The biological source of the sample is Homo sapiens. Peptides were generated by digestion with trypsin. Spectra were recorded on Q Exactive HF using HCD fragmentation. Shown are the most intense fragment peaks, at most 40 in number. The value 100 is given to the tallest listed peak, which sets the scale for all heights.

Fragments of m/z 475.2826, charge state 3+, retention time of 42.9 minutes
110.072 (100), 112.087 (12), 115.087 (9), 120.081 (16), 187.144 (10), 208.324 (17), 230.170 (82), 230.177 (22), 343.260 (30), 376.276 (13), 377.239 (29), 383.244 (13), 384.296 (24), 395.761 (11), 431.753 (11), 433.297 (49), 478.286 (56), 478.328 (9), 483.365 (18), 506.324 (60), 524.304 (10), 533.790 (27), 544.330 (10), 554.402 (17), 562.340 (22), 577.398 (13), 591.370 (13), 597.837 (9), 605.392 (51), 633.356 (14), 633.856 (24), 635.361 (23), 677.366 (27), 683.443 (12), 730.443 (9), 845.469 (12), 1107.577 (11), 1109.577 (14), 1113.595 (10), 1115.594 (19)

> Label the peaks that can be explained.
376.276 [y1 +K(tmt)]; 433.297 [y2 +G]; 562.340 [y3 +E]; 677.366 [y4 +D]; 524.304 [y7++ +TLR]; 377.239 [b1 +(tmt)-F]; 478.286 [b2 +T]; 591.370 [b3 +L]; 431.753 [b5++ +RD]; 544.330 [y3-H2O]; 730.443 [b4-NH3]; 845.469 [b5-NH3]; 112.087 [immonium R-NH3]; 120.081 [immonium F]; 230.170 [whole tag]

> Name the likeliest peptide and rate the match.
* (tmt)-FTLRDEGK(tmt) (99%)

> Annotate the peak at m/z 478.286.
m/z 478.286 represents b2, namely the first 2 residues (FT), charge 1+.

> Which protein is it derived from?
Eukaryotic peptide chain release factor GTP-binding subunit ERF3B (GSPT2, Q8IYD1), residues 606 to 613 (other genes whose proteins hold it: 1).